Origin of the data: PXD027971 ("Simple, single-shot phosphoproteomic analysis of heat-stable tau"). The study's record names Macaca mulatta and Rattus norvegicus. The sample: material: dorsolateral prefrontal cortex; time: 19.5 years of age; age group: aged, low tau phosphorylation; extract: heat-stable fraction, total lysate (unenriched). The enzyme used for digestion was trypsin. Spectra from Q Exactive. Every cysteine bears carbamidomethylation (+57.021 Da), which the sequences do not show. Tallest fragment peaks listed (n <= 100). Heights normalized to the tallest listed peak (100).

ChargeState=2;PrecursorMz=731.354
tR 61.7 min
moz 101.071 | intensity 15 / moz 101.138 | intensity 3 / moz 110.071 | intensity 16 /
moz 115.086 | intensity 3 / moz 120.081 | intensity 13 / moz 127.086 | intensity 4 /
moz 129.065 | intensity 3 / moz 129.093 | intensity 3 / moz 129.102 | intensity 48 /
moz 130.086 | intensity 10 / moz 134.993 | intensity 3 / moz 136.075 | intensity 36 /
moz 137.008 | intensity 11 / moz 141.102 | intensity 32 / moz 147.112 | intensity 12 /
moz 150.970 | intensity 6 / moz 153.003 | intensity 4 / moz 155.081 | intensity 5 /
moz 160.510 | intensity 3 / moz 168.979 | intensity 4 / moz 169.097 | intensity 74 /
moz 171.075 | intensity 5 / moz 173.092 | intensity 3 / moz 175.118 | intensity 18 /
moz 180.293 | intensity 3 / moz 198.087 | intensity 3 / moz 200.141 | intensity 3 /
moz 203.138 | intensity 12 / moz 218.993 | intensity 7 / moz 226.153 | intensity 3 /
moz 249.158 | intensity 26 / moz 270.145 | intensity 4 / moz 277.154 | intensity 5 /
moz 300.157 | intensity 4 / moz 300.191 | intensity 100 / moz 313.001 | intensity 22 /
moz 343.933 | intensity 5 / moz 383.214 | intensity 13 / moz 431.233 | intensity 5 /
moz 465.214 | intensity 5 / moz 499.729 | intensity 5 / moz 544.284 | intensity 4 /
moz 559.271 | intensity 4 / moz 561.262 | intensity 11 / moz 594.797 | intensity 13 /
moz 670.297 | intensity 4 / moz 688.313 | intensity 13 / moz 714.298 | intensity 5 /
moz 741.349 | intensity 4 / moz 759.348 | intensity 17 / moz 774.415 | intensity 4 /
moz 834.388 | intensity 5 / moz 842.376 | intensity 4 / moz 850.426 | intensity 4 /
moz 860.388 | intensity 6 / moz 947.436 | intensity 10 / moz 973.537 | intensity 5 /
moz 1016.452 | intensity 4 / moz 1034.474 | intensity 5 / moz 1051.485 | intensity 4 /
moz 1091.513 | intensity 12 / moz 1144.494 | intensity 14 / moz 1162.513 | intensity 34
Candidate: KTDDVEATSSQPAL (very high, 99%)
Modified residues: none; Monoisotopic mass: 1460.6995 Da; Matched intensity: 35%; Precursor neutral mass: 1460.693 Da; Specificity: one end was not made by the enzyme
Peak assignments:
y3+: 300.191
b11+: 1162.513
b7+: 759.348
imm Q: 101.071
b11-H2O+: 1144.494
b6+: 688.313
y2+: 203.138
b9+: 947.436
b8+: 860.388
b10+: 1034.474
b9-H2O++: 465.214
b5+: 559.271
b10-H2O+: 1016.452
b7-H2O+: 741.349
y8+: 774.415
b6-H2O+: 670.297
b8-H2O+: 842.376
int VEA: 300.157